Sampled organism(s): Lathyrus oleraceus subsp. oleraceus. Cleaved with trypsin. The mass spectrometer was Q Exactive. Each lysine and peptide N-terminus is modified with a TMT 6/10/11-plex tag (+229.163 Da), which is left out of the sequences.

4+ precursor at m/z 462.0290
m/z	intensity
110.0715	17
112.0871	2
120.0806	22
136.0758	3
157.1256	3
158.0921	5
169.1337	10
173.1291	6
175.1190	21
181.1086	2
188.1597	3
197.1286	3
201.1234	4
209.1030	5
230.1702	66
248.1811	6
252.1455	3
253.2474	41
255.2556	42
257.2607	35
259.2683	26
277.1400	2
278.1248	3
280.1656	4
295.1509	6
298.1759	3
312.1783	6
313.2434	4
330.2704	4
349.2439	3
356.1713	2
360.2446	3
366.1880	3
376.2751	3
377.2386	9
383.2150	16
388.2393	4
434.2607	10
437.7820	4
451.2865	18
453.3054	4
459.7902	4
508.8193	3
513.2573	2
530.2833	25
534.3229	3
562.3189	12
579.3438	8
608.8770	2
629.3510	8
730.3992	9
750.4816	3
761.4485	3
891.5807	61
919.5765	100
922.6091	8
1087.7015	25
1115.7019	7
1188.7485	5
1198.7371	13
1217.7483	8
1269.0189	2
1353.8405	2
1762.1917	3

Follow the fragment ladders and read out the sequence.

A precursor at m/z 462.0290 with charge 4+ means a neutral mass of 1844.087 Da.

y ions in order from the C-terminus, measured from water plus a proton (19.018):
y1 175.1190: +156.1012 = R
y2 312.1783: +137.0593 = H
y3 383.2150: +71.0367 = A
y4 530.2833: +147.0683 = F
y5 629.3510: +99.0677 = V
y6 730.3992: +101.0482 = T
Interval from the last y ion to the full peptide (MH+): 1114.69 = residues not identified by this step

b ladder from the N-terminus, baseline proton = 1.007:
b1 377.2386: +376.2313 = F with the terminal +229.16
b2 434.2607: +57.0221 = G
b3 562.3189: +128.0582 = Q
b4 919.5765: +357.2576 = K(+229.16)
b6 1115.7019: +196.1254 = a gap (could be P + V, in either order)

Putting the steps together: FGQK[196.1254 Da]TVFAHR. This is not a full sequence.

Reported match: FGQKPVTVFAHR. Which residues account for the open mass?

196.1254: PV, 196.121 by calculation
Total: 1844.083 Da calculated, 1844.087 Da from the precursor.

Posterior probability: 99%
Matched peaks:
mz,ion
175.1190,y1
312.1783,y2
383.2150,y3
530.2833,y4
629.3510,y5
730.3992,y6
377.2386,b1
434.2607,b2
562.3189,b3
919.5765,b4
508.8193,b5^2
1115.7019,b6
608.8770,b7^2
158.0921,y1-NH3
295.1509,y2-NH3
366.1880,y3-NH3
513.2573,y4-NH3
451.2865,b4-H2O^2
1198.7371,b7-H2O
349.2439,a1
534.3229,a3
891.5807,a4
1087.7015,a6
169.1337,int(PV-CO)
173.1291,int(VT-CO)
181.1086,int(AH-CO)
197.1286,int(PV)
201.1234,int(VT)
209.1030,int(AH)
280.1656,int(PVT-H2O)
298.1759,int(PVT)
356.1713,int(FAH)
110.0715,imm. H
112.0871,imm. R-NH3
120.0806,imm. F
230.1702,intact tag